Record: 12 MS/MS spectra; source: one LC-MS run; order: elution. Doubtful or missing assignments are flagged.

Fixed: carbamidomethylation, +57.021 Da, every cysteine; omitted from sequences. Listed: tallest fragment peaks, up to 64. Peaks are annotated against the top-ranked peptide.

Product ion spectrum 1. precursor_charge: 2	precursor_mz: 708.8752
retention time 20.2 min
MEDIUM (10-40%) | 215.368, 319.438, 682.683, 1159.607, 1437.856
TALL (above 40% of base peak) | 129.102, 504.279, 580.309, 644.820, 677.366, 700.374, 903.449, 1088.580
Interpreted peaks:
- y(4), 504.279
- y(9), 903.449
- y(11), 1088.580
- y(12), 1159.607
- y(12)++, 580.309
- y(13)++, 644.820
- precursor-NH3++, 700.374
Likeliest peptide: KEAGKGGVADSREL [highly likely, 90%]

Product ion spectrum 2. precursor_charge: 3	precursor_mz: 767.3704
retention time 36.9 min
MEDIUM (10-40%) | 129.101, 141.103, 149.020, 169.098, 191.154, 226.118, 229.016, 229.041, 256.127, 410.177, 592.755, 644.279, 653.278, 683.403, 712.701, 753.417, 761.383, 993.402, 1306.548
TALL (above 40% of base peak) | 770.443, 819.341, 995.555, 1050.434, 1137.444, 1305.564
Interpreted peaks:
- y(7), 819.341
- y(7)++, 410.177
- y(9), 993.402
- y(10), 1050.434
- y(11), 1137.444
- y(13), 1305.564
- y(13)++, 653.278
- b(7), 683.403
- b(8), 770.443
- b(10), 995.555
- y(13)-H2O++, 644.279
- b(8)-NH3, 753.417
- precursor-H2O+++, 761.383
- int PA-CO, 141.103
- int PA, 169.098
- int PQ, 226.118
- int PAS, 256.127
Likeliest peptide: KLIAGAESPQPASGSSPSEEDRS [highly likely, 90%]

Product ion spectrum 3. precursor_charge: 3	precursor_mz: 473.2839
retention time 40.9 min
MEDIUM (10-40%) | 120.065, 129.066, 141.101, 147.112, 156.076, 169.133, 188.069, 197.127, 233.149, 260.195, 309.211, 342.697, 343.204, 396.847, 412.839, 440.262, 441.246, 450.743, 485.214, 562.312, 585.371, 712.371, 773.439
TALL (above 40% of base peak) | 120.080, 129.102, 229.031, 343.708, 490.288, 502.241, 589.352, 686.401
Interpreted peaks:
- y(1), 147.112
- y(2), 260.195
- y(4), 490.288
- y(5), 589.352
- y(6), 686.401
- y(6)++, 343.708
- y(7), 773.439
- b(2)++, 129.102
- int PV-CO, 169.133
- int PV, 197.127
- immonium F, 120.080
Likeliest peptide: KKAVAFSPVTELK [almost certain, 99%]

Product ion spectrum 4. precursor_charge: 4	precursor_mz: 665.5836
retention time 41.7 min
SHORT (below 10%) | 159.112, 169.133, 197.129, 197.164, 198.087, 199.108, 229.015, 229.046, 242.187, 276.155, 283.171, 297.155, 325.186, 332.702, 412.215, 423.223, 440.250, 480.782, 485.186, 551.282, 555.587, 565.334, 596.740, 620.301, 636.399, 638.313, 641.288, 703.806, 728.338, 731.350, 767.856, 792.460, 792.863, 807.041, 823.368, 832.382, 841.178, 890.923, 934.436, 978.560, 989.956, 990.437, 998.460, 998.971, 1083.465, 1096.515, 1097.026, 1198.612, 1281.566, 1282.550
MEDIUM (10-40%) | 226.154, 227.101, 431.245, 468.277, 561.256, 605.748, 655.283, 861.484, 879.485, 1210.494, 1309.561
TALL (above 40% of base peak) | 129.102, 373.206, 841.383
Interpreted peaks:
- y(2), 276.155
- y(3), 373.206
- y(12)++, 728.338
- y(13)++, 792.863
- y(14)++, 841.383
- y(14)+++, 561.256
- y(15)++, 890.923
- y(16)++, 934.436
- y(17)++, 998.460
- y(19)++, 1096.515
- y(19)+++, 731.350
- b(2), 242.187
- b(4), 468.277
- b(5), 565.334
- b(5)++, 283.171
- b(6)++, 332.702
- b(7), 792.460
- b(8), 879.485
- b(8)++, 440.250
- b(9), 978.560
- y(14)-H2O++, 832.382
- y(17)-NH3++, 989.956
- b(8)-H2O, 861.484
- b(8)-H2O++, 431.245
- b(9)-H2O++, 480.782
- int PV-CO, 169.133
- int PV, 197.129
- int PE-CO, 199.108
- int PK, 226.154
- int PE, 227.101
- int PVQ, 325.186
- int PVQS, 412.215
- int PEPV, 423.223
- int PEEE, 485.186
- int PEPVQ, 551.282
- int PEPVQS, 638.313
- y(19)++ isotope, 1097.026
Likeliest peptide: KIPEPVQSVPEEESHRESEVPKE [almost certain, 99%]

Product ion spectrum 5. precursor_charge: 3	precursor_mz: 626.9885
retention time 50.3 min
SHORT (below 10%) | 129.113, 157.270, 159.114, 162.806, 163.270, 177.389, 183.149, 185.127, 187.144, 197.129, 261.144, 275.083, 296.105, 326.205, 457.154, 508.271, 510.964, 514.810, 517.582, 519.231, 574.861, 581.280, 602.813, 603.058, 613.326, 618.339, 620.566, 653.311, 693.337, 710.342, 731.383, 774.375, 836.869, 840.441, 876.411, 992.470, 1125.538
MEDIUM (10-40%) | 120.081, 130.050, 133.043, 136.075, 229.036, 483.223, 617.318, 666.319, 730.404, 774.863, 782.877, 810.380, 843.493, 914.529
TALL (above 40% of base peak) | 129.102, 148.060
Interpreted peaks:
- y(1), 148.060
- y(2), 261.144
- y(5), 617.318
- y(6), 730.404
- y(7), 843.493
- y(8), 914.529
- y(14)++, 782.877
- b(9)++, 483.223
- y(1)-H2O, 130.050
- y(14)-NH3++, 774.375
- int PEDD, 457.154
- immonium R, 129.113
Likeliest peptide: KSVPEDDGHALLAERIE [highly likely, 90%]

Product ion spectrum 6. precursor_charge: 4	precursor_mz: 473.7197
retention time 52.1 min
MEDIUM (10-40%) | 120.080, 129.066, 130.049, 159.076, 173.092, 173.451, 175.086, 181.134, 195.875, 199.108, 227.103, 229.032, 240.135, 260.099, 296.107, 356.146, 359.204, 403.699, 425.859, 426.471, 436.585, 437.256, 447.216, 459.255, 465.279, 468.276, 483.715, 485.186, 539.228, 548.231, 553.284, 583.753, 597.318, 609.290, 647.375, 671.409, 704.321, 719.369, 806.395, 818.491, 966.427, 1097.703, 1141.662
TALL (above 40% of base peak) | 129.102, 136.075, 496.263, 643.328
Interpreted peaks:
- y(3), 359.204
- y(4), 496.263
- y(5), 643.328
- y(6), 806.395
- y(6)++, 403.699
- y(7), 966.427
- y(7)++, 483.715
- y(8)++, 548.231
- y(9)++, 583.753
- b(4), 468.276
- b(5), 597.318
- y(8)-H2O++, 539.228
- int PEE, 356.146
- int PEEE, 485.186
- immonium F, 120.080
- immonium Y, 136.075
Likeliest peptide: KLPEEEAECYFHSRP [almost certain, 99%]

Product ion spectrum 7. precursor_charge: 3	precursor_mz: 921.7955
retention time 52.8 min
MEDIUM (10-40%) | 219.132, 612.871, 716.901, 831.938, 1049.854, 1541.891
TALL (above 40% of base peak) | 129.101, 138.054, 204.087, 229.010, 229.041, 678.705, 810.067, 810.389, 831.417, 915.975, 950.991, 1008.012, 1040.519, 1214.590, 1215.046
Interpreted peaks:
- y(2), 219.132
- b(11), 1040.519
- b(17)++, 831.417
- b(20)++, 950.991
- b(21)++, 1008.012
- b(25)-H2O++, 1214.590
Likeliest peptide: KAQGPAASAEEPKPVEAPAANSDQTVTV [about even, 60%]

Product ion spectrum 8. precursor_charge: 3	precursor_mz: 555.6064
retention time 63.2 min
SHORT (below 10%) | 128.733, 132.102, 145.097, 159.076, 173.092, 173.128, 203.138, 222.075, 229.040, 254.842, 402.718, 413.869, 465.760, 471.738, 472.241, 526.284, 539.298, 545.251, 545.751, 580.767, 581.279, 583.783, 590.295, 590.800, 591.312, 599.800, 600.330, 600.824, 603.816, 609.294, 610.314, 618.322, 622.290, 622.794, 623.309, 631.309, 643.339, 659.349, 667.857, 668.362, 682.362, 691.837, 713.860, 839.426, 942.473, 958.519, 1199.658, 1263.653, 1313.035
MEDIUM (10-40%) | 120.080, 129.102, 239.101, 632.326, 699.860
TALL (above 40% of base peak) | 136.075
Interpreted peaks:
- y(2), 239.101
- b(8), 958.519
- b(10)++, 603.816
- b(11), 1263.653
- b(11)++, 632.326
- b(12)++, 713.860
- int TG, 159.076
- immonium F, 120.080
- immonium Y, 136.075
Likeliest peptide: KNM[+15.9949]EVRAIFTGYYG [highly likely, 90%]

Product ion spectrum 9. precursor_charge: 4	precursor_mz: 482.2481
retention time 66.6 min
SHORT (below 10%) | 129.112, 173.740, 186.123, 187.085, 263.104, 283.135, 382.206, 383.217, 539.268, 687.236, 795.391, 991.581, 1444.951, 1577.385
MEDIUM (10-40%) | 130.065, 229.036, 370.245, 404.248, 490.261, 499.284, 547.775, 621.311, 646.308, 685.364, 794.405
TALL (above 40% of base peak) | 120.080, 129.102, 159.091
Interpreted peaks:
- y(4), 404.248
- y(7), 794.405
- y(9)++, 490.261
- y(10)++, 547.775
- y(11)++, 621.311
- b(4), 370.245
- b(5), 499.284
- b(6), 685.364
- y(10)-NH3++, 539.268
- int GK, 186.123
- int FD, 263.104
- immonium F, 120.080
- immonium W, 159.091
Likeliest peptide: KAAVEWFDGKDFQGSKL [highly likely, 90%]

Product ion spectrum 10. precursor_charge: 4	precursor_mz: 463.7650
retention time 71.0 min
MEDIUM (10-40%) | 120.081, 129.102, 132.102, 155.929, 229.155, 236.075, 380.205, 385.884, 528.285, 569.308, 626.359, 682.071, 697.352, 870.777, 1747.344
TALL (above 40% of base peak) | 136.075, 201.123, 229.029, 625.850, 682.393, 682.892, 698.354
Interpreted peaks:
- y(1), 132.102
- y(2), 229.155
- b(4), 528.285
- b(9)++, 569.308
- b(10)++, 625.850
- b(11)++, 682.393
- b(2)-H2O++, 120.081
- immonium Y, 136.075
- b(11)++ isotope, 682.892
Likeliest peptide: KQRDPRLNEILYPPL [highly likely, 90%]

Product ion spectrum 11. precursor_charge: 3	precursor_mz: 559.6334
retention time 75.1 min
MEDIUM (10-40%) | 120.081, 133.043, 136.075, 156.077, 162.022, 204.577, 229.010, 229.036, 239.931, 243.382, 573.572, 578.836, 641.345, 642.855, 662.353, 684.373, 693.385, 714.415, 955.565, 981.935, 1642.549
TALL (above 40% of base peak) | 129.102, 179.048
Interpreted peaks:
- y(1), 179.048
- b(8), 955.565
- b(11)++, 642.855
- b(12)++, 693.385
- b(12)-H2O++, 684.373
- immonium C(cam), 133.043
Likeliest peptide: KSDLRLIEVTETIC [highly likely, 90%]

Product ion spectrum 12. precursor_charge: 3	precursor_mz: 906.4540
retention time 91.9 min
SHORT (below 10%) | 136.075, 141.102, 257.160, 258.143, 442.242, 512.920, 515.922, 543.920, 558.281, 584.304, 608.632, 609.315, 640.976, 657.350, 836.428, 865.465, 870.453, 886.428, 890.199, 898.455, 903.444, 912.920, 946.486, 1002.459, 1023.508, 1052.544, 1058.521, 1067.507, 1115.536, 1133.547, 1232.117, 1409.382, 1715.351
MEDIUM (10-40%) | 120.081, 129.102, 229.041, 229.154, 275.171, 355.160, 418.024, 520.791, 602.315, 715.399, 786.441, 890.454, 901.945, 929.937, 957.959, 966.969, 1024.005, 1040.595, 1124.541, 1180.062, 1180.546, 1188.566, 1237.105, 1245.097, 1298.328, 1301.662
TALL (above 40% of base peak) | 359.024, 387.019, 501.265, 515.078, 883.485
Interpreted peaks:
- y(2), 229.154
- b(2), 257.160
- b(9), 1040.595
- b(9)++, 520.791
- b(11)++, 657.350
- b(14)++, 836.428
- b(16)++, 966.969
- b(17)++, 1023.508
- b(19)++, 1124.541
- b(20)++, 1188.566
- b(21)++, 1245.097
- b(22)++, 1301.662
- b(2)-H2O++, 120.081
- b(16)-H2O++, 957.959
- b(18)-NH3++, 1058.521
- b(19)-H2O++, 1115.536
- b(20)-NH3++, 1180.062
- b(17)++ isotope, 1024.005
Likeliest peptide: KQARNLITDICTEQCTLSDQLLP [highly likely, 90%]

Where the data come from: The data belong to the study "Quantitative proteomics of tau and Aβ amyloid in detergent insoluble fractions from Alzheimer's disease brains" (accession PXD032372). Organism(s): Homo sapiens. Proteins were proteolysed with Lys-N. Acquired on Orbitrap Eclipse with HCD.